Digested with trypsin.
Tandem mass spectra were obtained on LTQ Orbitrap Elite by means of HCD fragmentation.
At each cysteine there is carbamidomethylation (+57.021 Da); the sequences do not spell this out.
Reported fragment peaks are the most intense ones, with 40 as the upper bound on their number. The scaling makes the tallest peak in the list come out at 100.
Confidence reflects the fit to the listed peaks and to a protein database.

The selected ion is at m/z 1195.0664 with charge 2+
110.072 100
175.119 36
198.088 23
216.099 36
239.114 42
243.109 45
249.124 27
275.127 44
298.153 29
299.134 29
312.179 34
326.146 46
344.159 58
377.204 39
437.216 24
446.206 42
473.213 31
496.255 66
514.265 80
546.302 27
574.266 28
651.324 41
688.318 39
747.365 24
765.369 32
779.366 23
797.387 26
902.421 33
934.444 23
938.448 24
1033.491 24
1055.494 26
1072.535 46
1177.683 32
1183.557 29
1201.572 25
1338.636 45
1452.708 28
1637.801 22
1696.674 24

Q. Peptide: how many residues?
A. The peptide is 21 residues long.

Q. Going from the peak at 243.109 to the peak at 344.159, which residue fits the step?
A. The interval measures 101.050 and matches threonine (T), residue mass 101.048.

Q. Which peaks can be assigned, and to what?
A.
377.20 → y3
514.27 → y4
651.32 → y5
765.37 → y6
902.42 → y7
1072.54 → y9
1201.57 → y10
1338.64 → y11
1637.80 → y14
243.11 → b3
344.16 → b4
938.45 → b17++
496.26 → y4-H2O
747.37 → y6-H2O
1055.49 → y9-NH3
1183.56 → y10-H2O
326.15 → b4-H2O
473.21 → b5-H2O
574.27 → b6-H2O
1033.49 → b10-H2O
198.09 → NT-H2O internal
216.10 → NT internal
239.11 → HT internal
249.12 → TF internal
275.13 → HH internal
437.22 → LHEG internal
110.07 → Imm-H

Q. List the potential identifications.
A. AGNTFTCSVLHEGLHNHHTEK
Estimated confidence: 99%